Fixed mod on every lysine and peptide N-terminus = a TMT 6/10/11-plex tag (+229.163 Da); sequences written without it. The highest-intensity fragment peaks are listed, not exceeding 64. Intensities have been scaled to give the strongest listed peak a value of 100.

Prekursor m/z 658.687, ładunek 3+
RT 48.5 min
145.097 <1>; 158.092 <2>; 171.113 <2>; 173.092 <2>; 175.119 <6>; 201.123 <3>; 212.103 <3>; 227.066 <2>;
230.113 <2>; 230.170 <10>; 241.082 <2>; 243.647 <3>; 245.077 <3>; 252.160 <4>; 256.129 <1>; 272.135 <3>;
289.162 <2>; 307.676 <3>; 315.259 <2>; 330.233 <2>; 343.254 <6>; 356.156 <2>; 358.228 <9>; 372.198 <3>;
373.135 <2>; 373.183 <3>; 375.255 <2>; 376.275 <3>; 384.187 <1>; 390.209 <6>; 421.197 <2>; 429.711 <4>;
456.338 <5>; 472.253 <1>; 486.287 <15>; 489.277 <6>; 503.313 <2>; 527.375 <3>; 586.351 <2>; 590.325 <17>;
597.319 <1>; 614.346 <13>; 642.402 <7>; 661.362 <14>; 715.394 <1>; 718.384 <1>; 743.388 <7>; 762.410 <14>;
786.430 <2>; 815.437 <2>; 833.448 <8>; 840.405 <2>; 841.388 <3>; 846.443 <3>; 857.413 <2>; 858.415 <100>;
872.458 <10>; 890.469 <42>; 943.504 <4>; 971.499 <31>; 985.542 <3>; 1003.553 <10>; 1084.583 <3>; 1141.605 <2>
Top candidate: QQQEDIIGATATVTNR
How sure: confident, 99%
Runners-up: none close
Mods: only the fixed ones | Calculated monoisotopic mass: 1973.0381 Da | Backbone bonds with an ion: 15 of 15 | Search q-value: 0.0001 | Source protein: RE24176p (Dmel\CG2201, Q8IMF4) | Observed mass: 1973.039 Da
Fragment assignments: 858.415: b5, 890.469: y9, 971.499: b6, 590.325: y5, 486.287: b2, 661.362: y6, 762.410: y7, 614.346: b3, 230.170: tag ion, 1003.553: y10, 872.458: y9-H2O, 358.228: b1, 833.448: y8, 743.388: b4, 175.119: y1, 489.277: y4, 390.209: y3, 943.504: a6, 201.123: internal TV, 373.183: y3-NH3, 372.198: y3-H2O, 841.388: b5-NH3, 1084.583: b7, 272.135: y2-NH3, 245.077: internal ED, 985.542: y10-H2O, 212.103: internal GAT-H2O, 171.113: internal IG, 227.066: internal ED-H2O, 230.113: internal GAT, 289.162: y2, 1141.605: b8, 173.092: internal AT, 815.437: y8-H2O, 586.351: a3, 840.405: b5-H2O, 373.135: internal QED, 330.233: a1, 158.092: y1-NH3, 145.097: internal AT-CO, 715.394: a4, 472.253: y4-NH3, 597.319: b3-NH3

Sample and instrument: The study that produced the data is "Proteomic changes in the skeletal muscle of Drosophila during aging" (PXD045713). The sample was taken from Drosophila melanogaster. The sample: run type: fraction series; strain: w1118; material: thorax (skeletal muscle), male; mixed conditions: age 1 week and 8 weeks; fraction: 6. The digestion used trypsin. Precursors were fragmented using HCD; instrument: Orbitrap Fusion.